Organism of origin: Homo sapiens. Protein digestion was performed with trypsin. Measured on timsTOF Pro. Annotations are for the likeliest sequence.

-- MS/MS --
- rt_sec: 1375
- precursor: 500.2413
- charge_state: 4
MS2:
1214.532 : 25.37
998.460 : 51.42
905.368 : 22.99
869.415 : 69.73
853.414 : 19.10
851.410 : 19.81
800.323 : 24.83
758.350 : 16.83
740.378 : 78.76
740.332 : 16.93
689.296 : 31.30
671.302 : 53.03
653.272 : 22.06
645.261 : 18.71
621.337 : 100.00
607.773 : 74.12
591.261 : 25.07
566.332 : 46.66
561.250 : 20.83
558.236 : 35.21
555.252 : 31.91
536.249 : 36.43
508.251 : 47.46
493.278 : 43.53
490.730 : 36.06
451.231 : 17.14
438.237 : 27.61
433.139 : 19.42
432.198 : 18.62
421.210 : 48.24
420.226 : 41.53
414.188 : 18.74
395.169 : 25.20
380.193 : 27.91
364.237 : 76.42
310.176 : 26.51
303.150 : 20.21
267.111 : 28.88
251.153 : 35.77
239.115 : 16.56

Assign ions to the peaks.
* 621.337 = b6
* 740.378 = y5
* 364.237 = b3
* 607.773 = y9^2
* 869.415 = y6
* 998.460 = y7
* 421.210 = y3-NH3
* 566.332 = y4
* 493.278 = b4
* 420.226 = y3-H2O
* 490.730 = y7-H2O^2
* 251.153 = internal IH
* 555.252 = y8-H2O^2
* 689.296 = y10^2
* 267.111 = internal HE
* 380.193 = internal IHE
* 438.237 = y3
* 310.176 = y2
* 1214.532 = y9
* 395.169 = internal HEAG
* 591.261 = y14^3
* 303.150 = internal C(pam)K
* 851.410 = y6-H2O
* 433.139 = internal EEC(pam)
* 853.414 = b8-H2O
* 451.231 = internal IHEA
* 239.115 = internal HE-CO

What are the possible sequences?
IIHEAGYSEEEC(pam)KQYK (0.99)

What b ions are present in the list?
b3, b4 and b6.

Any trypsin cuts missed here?
1, namely after K13.